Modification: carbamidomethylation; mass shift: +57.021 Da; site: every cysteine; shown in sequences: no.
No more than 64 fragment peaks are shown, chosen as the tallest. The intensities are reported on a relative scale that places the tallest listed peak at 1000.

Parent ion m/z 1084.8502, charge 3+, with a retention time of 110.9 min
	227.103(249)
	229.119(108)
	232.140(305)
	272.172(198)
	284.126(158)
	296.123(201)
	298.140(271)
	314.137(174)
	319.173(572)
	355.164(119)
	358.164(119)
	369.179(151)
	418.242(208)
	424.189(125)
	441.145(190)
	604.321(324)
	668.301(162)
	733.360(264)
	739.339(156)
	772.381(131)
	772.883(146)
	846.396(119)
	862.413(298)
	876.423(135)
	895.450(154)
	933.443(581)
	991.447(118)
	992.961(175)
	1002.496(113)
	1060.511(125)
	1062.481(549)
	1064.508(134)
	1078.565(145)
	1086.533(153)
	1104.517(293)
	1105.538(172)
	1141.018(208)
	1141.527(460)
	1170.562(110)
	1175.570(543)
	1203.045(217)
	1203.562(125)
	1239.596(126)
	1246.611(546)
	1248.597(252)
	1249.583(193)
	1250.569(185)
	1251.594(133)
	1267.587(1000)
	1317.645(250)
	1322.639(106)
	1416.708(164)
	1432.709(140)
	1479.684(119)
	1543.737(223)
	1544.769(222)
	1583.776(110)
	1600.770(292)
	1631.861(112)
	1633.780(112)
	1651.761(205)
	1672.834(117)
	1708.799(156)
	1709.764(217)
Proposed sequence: (carb)-KSDLFQDDLYPDTAGPEAALEAEEWVSGR
Certainty: tentative
Ions assigned:
- y8, 933.44
- y3, 319.17
- y9, 1062.48
- y11, 1246.61
- y10, 1175.57
- y5, 604.32
- y2, 232.14
- y7, 862.41
- y15, 1600.77
- internal-PEA, 298.14
- y6, 733.36
- y12, 1317.65
- internal-PE, 227.10
- y14, 1543.74
- b15, 1709.76
- y4, 418.24
- internal-PDT-H2O, 296.12
- b10-H2O, 1250.57
- y19²⁺, 992.96
- internal-PDT, 314.14
- b9, 1105.54
- internal-GPE, 284.13
- internal-PEAA, 369.18
- y14²⁺ 13C, 772.88
- y14²⁺, 772.38
- internal-AGPE, 355.16
- b15-H2O²⁺, 846.40
- internal-DL, 229.12

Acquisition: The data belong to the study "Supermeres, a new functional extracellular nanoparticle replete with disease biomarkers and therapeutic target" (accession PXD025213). Organism(s): Homo sapiens. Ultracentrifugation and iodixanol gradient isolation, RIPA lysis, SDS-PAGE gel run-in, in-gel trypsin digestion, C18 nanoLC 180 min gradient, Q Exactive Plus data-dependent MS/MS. Proteins were cut into peptides with trypsin. Acquired on Q Exactive Plus with HCD.